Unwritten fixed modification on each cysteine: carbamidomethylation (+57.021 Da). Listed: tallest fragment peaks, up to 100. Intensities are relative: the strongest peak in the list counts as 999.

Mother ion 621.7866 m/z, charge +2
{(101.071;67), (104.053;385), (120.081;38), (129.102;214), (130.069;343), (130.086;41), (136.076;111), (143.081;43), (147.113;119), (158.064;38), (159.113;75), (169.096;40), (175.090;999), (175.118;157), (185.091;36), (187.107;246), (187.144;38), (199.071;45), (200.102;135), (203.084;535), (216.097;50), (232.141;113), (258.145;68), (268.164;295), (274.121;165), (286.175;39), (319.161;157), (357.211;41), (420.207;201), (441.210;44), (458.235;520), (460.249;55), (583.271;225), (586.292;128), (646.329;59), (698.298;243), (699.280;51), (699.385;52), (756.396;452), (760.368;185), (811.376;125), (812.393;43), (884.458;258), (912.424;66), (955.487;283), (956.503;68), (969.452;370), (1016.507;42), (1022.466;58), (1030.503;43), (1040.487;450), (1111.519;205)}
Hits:
- MAAGTLDYTGDK (0.99)
Molecular formula: C52H83N13O20S
Monoisotopic mass: 1241.5598 Da
Mass error: -0.9 ppm
Matched intensity: 55%
Bonds covered: 10 of 11
Residues the ladder does not order: G10-D11
Fragment ions:
147.113,y1
319.161,y3
420.207,y4
583.271,y5
698.298,y6
811.376,y7
912.424,y8
969.452,y9
1040.487,y10
1111.519,y11
203.084,b2
274.121,b3
129.102,y1-H2O
130.086,y1-NH3
1022.466,y10-H2O
175.090,a2
143.081,int. AA
200.102,int. AAG
104.053,immonium M
136.076,immonium Y

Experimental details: Protease used: trypsin. How were the spectra acquired? On Q Exactive HF, using HCD.